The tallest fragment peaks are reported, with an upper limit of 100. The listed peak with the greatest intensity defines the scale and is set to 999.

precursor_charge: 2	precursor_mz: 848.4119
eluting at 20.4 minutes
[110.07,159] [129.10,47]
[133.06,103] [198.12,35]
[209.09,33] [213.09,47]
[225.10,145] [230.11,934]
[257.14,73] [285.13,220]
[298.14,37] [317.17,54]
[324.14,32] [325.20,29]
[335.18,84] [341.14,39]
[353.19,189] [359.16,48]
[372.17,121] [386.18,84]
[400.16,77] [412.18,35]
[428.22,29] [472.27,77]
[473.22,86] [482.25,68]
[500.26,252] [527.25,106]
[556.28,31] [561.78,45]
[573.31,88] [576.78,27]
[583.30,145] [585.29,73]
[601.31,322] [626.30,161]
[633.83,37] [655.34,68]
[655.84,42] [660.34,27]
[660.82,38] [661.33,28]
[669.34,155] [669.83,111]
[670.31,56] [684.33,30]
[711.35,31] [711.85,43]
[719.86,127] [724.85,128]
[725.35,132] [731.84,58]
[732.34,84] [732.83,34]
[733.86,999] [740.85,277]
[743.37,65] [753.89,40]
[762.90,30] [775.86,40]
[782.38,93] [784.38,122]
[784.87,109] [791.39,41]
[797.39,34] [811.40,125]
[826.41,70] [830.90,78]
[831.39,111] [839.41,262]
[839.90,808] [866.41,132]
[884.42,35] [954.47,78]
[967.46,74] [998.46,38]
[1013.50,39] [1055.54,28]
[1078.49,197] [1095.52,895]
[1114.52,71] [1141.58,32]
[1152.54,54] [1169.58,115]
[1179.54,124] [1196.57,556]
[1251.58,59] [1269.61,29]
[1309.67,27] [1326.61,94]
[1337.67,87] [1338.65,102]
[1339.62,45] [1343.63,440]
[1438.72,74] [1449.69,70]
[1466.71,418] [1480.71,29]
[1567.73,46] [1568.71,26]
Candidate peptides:
  KSHFTPNSRNPAEPN [99%]
Formula: C72H110N24O24 | Precursor mass error: -1.9 ppm | Bond coverage: 14 of 14 | Protein match: Homogentisate 1,2-dioxygenase (HGD, Q93099) | Position in protein: 431-445 | Stretches of unproven order: none
Annotated peaks: [(733.86, "b13^2"), (230.11, "y2"), (1095.52, "y10"), (839.90, "precursor-17^2"), (1196.57, "y11"), (1343.63, "y12"), (1466.71, "b13"), (601.31, "b5"), (740.85, "y13^2"), (839.41, "precursor-18^2"), (500.26, "b4"), (285.13, "int(HF)"), (1078.49, "y10-17"), (353.19, "b3"), (110.07, "imm H"), (669.34, "b12^2"), (225.10, "int(SH)"), (583.30, "b5-18"), (866.41, "y8-18"), (725.35, "b13-17^2"), (724.85, "b13-18^2"), (1179.54, "y11-17"), (372.17, "int(SHF)"), (1169.58, "b10"), (527.25, "y5"), (133.06, "y1"), (1326.61, "y12-17"), (782.38, "b14^2"), (573.31, "a5"), (1337.67, "b12"), (473.22, "int(SHFT)"), (732.34, "y13-17^2"), (335.18, "b3-18"), (386.18, "int(HFT)"), (472.27, "a4"), (1438.72, "a13"), (257.14, "int(HF-28)"), (585.29, "b10^2"), (1449.69, "b13-17"), (482.25, "b4-18"), (731.84, "y13-18^2"), (359.16, "y3"), (213.09, "y2-17"), (1567.73, "y14"), (341.14, "y3-18"), (660.82, "b12-17^2"), (998.46, "y9"), (298.14, "int(PAE)"), (633.83, "b11^2"), (198.12, "b2-18"), (884.42, "y8"), (412.18, "y4-18"), (797.39, "y7"), (1141.58, "a10"), (325.20, "a3"), (1055.54, "b9"), (660.34, "b12-18^2"), (1309.67, "a12"), (576.78, "b10-17^2")]

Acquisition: Organism: Homo sapiens. Peptide fragmentation: HCD.